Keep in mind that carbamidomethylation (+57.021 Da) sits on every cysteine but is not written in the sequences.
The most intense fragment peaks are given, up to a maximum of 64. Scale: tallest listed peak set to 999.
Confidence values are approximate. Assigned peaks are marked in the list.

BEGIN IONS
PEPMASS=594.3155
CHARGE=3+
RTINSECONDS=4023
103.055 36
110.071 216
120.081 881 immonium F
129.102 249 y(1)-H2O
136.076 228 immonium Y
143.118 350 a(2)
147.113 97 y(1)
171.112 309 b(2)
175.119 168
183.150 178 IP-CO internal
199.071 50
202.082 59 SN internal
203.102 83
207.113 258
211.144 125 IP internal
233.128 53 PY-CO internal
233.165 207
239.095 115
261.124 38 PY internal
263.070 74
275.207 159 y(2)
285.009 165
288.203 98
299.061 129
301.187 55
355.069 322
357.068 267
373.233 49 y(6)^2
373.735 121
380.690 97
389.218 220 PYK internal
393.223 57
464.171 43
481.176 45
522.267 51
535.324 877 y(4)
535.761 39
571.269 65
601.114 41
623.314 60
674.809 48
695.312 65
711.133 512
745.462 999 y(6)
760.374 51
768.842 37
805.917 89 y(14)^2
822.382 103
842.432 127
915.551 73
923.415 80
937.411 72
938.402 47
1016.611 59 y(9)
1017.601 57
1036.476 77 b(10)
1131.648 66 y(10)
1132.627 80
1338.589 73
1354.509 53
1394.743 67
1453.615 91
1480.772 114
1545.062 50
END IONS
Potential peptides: {"VAMSNFDTGIPLPYKK": "99%"}
Modifications: none
Bonds covered: 7 of 15
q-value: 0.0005
Source protein: Aconitate hydratase, mitochondrial (mAcon2, Q8T4D6)
Protein positions: 30-45
Species: Drosophila melanogaster
Neutral mass: 1779.925 Da

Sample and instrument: The sample was obtained from Drosophila melanogaster. Sample conditions: strain: w1118; material: sperm from seminal vesicles; time: 7 days old; medium: cornmeal medium. The digest was prepared with trypsin. Measured on Q Exactive.